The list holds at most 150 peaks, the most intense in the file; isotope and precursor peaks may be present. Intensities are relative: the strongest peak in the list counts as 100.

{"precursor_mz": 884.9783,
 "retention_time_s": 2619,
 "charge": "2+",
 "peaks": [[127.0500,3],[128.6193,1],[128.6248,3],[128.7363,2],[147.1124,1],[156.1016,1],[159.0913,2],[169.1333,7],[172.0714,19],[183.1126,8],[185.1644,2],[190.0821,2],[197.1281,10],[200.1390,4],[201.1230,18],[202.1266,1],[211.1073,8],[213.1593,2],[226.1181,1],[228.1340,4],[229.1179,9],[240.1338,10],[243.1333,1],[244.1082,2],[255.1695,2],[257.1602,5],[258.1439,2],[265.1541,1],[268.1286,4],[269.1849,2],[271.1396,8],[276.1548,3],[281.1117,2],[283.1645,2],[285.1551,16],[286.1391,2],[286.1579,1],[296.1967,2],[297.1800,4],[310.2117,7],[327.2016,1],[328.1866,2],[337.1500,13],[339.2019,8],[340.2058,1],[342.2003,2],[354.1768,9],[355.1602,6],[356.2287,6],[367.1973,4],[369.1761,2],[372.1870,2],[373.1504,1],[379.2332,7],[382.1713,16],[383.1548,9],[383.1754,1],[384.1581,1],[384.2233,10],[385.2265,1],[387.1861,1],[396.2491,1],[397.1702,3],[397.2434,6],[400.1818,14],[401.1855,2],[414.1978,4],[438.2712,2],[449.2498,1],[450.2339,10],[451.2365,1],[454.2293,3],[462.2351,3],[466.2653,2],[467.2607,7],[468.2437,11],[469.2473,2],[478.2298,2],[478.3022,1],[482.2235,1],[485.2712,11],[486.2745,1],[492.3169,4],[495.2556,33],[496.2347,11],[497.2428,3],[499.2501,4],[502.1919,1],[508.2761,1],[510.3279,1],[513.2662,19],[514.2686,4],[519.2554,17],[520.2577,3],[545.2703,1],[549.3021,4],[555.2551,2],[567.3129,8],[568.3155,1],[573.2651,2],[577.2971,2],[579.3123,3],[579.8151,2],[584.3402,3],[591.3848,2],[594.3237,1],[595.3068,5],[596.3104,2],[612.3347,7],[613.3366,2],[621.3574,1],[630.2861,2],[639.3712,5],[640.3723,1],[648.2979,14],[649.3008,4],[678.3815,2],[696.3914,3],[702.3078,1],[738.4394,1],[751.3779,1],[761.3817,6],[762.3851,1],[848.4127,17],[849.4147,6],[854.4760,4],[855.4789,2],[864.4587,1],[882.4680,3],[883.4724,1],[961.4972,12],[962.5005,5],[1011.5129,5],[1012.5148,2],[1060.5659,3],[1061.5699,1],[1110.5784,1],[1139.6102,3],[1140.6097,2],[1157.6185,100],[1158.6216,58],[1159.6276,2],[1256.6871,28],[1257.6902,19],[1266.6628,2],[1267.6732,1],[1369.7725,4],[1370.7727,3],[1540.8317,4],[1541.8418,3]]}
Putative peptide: EVGNIVPVISIEGWEK
Est. probability: 0.99
Mods: none
Formula: C81H129N19O25
Calculated monoisotopic mass: 1767.9407 Da
From protein: Fe-S oxidoreductase (COPRO5265_1239, B5Y9U8)
Location: 200-215
Species: Coprothermobacter proteolyticus
Neutral mass: 1767.942 Da
Matched peaks:
| m/z | ion |
|---|---|
| 147.1124 | y1 |
| 159.0913 | imm. W |
| 169.1333 | internal-VP-CO |
| 172.0714 | internal-GN |
| 185.1644 | internal-IV-CO |
| 197.1281 | internal-VP |
| 200.1390 | internal-NI-CO |
| 201.1230 | a2 |
| 202.1266 | a2 iso1 |
| 211.1073 | b2-H2O |
| 213.1593 | internal-IV |
| 228.1340 | internal-NI |
| 229.1179 | b2 |
| 243.1333 | internal-IE |
| 244.1082 | internal-GW |
| 258.1439 | a3 |
| 268.1286 | b3-H2O |
| 271.1396 | internal-VGN |
| 276.1548 | y2 |
| 285.1551 | internal-GNI |
| 286.1391 | b3 |
| 286.1579 | internal-GNI iso1 |
| 296.1967 | internal-VPV |
| 310.2117 | internal-IVP |
| 327.2016 | internal-NIV |
| 372.1870 | a4 |
| 373.1504 | internal-EGW |
| 382.1713 | b4-H2O |
| 383.1548 | b4-NH3 |
| 383.1754 | b4-H2O iso1 |
| 384.1581 | b4-NH3 iso1 |
| 384.2233 | internal-VGNI |
| 385.2265 | internal-VGNI iso1 |
| 387.1861 | internal-SIEG |
| 397.2434 | internal-PVIS |
| 400.1818 | b4 |
| 401.1855 | b4 iso1 |
| 462.2351 | y3 |
| 485.2712 | a5 |
| 486.2745 | a5 iso1 |
| 495.2556 | b5-H2O |
| 496.2347 | b5-NH3 |
| 497.2428 | b5-NH3 iso1 |
| 502.1919 | internal-EGWE |
| 510.3279 | internal-PVISI |
| 513.2662 | b5 |
| 514.2686 | b5 iso1 |
| 519.2554 | y4 |
| 520.2577 | y4 iso1 |
| 579.3123 | y10++ |
| 579.8151 | y10++ iso1 |
| 584.3402 | a6 |
| 594.3237 | b6-H2O |
| 595.3068 | b6-NH3 |
| 596.3104 | b6-NH3 iso1 |
| 612.3347 | b6 |
| 613.3366 | b6 iso1 |
| 630.2861 | y5-H2O |
| 639.3712 | internal-PVISIE |
| 640.3723 | internal-PVISIE iso1 |
| 648.2979 | y5 |
| 649.3008 | y5 iso1 |
| 761.3817 | y6 |
| 762.3851 | y6 iso1 |
| 848.4127 | y7 |
| 849.4147 | y7 iso1 |
| 961.4972 | y8 |
| 962.5005 | y8 iso1 |
| 1060.5659 | y9 |
| 1061.5699 | y9 iso1 |
| 1139.6102 | y10-H2O |
| 1140.6097 | y10-H2O iso1 |
| 1157.6185 | y10 |
| 1158.6216 | y10 iso1 |
| 1159.6276 | y10 iso2 |
| 1256.6871 | y11 |
| 1257.6902 | y11 iso1 |
| 1369.7725 | y12 |
| 1370.7727 | y12 iso1 |
| 1540.8317 | y14 |
| 1541.8418 | y14 iso1 |

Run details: Experimental condition: organism: SEM1b microbial consortium (Ruminiclostridium thermocellum, Coprothermobacter proteolyticus, Methanothermobacter thermautotrophicus and others); material: cells from culture; medium: spruce cellulose medium; time: 18 h. Proteins were cut into peptides with trypsin. Fragmentation: HCD; instrument: Q Exactive.